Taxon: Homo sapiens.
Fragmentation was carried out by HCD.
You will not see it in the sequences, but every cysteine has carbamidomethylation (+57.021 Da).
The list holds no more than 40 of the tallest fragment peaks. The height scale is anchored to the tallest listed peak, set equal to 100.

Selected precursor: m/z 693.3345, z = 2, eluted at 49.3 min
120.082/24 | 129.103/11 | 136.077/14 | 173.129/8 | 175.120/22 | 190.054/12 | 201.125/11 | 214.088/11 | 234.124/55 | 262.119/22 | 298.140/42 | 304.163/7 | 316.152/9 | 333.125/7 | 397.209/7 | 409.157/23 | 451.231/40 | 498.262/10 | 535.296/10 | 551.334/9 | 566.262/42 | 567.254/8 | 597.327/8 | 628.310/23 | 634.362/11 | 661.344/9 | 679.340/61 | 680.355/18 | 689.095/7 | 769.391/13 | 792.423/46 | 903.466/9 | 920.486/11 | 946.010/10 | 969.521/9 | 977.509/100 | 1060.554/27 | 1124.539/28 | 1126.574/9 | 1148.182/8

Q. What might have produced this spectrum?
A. NFM[Oxidation]GQLLDFER
Match probability: 99%

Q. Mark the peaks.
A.
immonium F 120.08
y(1) 175.12
a(2) 234.12
b(2) 262.12
y(2) 304.16
internal M[Oxidation]GQ 333.13
b(3) 409.16
y(3) 451.23
y(4) 566.26
y(5) 679.34
y(6) 792.42
y(7)-NH3 903.47
y(7) 920.49
y(8) 977.51
y(9) 1124.54

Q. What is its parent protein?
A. Dual specificity protein phosphatase 9 (DUSP9, Q99956), residues 332 to 342; the same sequence is also encoded elsewhere (other genes: 2).

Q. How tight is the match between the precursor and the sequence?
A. Calculated m/z 693.3295 implies an error of +7.1 ppm.

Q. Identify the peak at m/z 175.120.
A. m/z 175.120 is assigned as y(1), that is, the last residue (R), charge 1+.